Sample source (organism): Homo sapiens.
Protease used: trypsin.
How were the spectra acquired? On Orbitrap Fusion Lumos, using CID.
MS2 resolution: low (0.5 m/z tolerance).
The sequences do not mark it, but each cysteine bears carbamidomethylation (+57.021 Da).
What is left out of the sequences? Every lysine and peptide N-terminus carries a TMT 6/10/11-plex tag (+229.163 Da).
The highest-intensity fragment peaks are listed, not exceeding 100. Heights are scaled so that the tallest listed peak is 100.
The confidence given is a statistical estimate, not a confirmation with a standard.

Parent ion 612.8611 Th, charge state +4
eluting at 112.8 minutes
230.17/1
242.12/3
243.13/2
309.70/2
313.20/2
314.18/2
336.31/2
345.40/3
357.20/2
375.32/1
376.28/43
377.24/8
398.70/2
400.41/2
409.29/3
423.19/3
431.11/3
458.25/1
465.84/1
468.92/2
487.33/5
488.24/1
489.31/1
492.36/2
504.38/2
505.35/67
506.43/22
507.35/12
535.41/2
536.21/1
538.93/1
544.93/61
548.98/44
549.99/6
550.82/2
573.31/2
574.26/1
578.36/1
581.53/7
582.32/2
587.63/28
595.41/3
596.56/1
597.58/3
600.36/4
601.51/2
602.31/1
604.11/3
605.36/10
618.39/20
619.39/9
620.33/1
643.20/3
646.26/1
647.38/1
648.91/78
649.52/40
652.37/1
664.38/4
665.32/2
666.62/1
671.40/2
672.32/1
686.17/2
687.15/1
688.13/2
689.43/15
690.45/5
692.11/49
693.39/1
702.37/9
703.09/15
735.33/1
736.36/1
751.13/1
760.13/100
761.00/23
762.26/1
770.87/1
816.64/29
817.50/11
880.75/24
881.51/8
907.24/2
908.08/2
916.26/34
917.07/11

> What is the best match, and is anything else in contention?
VEGRPGASLPPLDLQALEK, confident, 99%

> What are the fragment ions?
y1 at 376.28, y2 at 505.35, y3 at 618.39, y3++ at 309.70, y4 at 689.43, y4++ at 345.40, y5 at 817.50, y5++ at 409.29, b9++ at 548.98, b10++ at 597.58, b12++ at 702.37, b13++ at 760.13, b14++ at 816.64, b16++ at 916.26, y3-H2O at 600.36, b15++ or y15-H2O++ at 880.75, y1 isotope at 377.24, y2 isotope at 506.43, y3 isotope at 619.39, y4 isotope at 690.45